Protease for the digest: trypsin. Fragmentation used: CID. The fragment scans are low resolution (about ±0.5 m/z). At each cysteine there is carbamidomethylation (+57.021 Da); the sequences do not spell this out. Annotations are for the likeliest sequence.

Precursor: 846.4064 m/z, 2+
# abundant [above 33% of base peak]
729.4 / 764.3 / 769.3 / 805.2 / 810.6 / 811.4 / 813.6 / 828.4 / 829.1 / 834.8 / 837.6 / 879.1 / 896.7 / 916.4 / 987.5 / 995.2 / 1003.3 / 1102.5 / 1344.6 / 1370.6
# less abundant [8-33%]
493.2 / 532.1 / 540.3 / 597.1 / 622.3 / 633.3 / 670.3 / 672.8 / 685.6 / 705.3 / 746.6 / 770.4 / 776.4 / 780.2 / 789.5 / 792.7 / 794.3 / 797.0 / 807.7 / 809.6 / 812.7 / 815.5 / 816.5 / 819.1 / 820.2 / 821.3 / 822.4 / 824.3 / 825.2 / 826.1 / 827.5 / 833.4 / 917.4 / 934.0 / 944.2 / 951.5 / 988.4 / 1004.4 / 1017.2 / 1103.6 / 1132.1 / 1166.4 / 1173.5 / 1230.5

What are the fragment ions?
y4 = 493.2, y5 = 622.3, y11(2+) = 672.8, b6 = 705.3, y12(2+) = 729.4, y6 = 769.3, y6 13C = 770.4, b7 = 776.4, p-H2O(2+) = 837.6, y7 = 916.4, y7 13C = 917.4, y8 = 987.5, y8 13C = 988.4, y9 = 1102.5, y9 13C = 1103.6, y10 = 1230.5, y11 = 1344.6

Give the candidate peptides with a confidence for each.
FSLNQDAFFEQFAK (0.99)